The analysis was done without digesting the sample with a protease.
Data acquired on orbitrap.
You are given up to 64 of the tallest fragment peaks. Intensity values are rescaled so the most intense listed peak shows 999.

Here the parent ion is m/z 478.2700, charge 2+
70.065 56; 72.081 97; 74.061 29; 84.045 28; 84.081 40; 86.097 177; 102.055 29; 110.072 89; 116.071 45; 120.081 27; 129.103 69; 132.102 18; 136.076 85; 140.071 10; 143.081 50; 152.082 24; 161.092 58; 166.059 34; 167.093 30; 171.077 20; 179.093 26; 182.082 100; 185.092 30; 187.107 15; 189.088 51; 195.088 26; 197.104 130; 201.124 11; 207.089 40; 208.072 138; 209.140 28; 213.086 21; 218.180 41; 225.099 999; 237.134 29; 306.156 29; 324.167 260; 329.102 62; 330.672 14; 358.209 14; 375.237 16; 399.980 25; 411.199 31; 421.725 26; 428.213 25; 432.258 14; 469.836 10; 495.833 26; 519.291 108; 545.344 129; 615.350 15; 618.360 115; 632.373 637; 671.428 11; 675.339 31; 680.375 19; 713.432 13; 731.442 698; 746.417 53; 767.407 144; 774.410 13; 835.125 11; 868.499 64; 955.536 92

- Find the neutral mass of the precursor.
  The calculation (m/z − 1.00728) × 2 returns 954.525 Da.

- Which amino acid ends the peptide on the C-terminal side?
  Leucine or isoleucine (L/I)

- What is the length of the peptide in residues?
  Residue count: 9.

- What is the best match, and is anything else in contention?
  SHVSGISRI (confidence 99%)

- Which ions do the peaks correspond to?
  72.081 [imm(V)]; 86.097 [imm(L/I)]; 110.072 [imm(H)]; 132.102 [y1]; 187.107 [internal VS]; 197.104 [a2]; 201.124 [internal IS]; 207.089 [b2-H2O]; 209.140 [internal HV-CO]; 225.099 [b2]; 237.134 [internal HV]; 306.156 [b3-H2O]; 324.167 [b3]; 358.209 [y3-NH3]; 375.237 [y3]; 411.199 [b4]; 545.344 [y5]; 615.350 [y6-NH3]; 632.373 [y6]; 713.432 [y7-H2O]; 731.442 [y7]; 868.499 [y8]; 955.536 [prec]

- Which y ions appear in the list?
  y1, y3, y5, y6, y7 and y8.

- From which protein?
  Deoxynucleotidyltransferase terminal-interacting protein 2 (DNTTIP2, Q5QJE6), residues 145 to 153.

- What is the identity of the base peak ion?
  The ion b2 gives the peak at m/z 225.099; it corresponds to the first 2 residues (SH), charge 1+.